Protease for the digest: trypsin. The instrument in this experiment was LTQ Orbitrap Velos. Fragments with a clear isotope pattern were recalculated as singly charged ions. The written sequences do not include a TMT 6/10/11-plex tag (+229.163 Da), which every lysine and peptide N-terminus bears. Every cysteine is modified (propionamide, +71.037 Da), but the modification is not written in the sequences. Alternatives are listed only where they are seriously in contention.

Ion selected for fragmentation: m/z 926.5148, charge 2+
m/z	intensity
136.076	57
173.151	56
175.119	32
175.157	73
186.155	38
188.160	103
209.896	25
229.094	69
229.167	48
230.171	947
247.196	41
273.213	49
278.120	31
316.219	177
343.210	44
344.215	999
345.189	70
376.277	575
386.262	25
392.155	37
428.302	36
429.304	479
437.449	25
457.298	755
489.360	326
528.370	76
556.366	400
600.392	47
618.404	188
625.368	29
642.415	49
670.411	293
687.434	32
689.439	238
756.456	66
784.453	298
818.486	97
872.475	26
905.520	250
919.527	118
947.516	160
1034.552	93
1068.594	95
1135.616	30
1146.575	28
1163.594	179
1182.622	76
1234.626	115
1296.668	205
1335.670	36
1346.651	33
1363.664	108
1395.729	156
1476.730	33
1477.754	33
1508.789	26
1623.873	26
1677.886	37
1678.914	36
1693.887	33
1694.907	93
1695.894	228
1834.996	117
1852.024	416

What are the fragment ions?
376.28 -> y1, 489.36 -> y2, 618.40 -> y3, 689.44 -> y4, 818.49 -> y5, 905.52 -> y6, 1068.59 -> y7, 1182.62 -> y8, 1296.67 -> y9, 1395.73 -> y10, 344.22 -> b1, 457.30 -> b2, 556.37 -> b3, 670.41 -> b4, 784.45 -> b5, 947.52 -> b6, 1034.55 -> b7, 1163.59 -> b8, 1234.63 -> b9, 1363.66 -> b10, 600.39 -> y3-18, 1146.58 -> b8-17, 1346.65 -> b10-17, 316.22 -> a1, 429.30 -> a2, 528.37 -> a3, 642.42 -> a4, 756.46 -> a5, 919.53 -> a6, 1335.67 -> a10, 1852.02 -> prec, 229.09 -> internal NN, 392.16 -> internal NNY, 136.08 -> imm(Y), 230.17 -> cleaved tag

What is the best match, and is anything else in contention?
NIVNNYSEAEIK
Probability correct: 0.99

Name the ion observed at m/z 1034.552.
You are looking at b7 at m/z 1034.552, which corresponds to the first 7 residues (NIVNNYS), charge 1+.

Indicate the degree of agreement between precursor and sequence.
Theoretical m/z = 926.5145, thus error = +0.4 ppm.

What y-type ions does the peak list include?
y1, y2, y3, y4, y5, y6, y7, y8, y9 and y10.

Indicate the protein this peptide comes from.
Epsin-2 (Epn2, Q8CHU3), residues 12 to 23.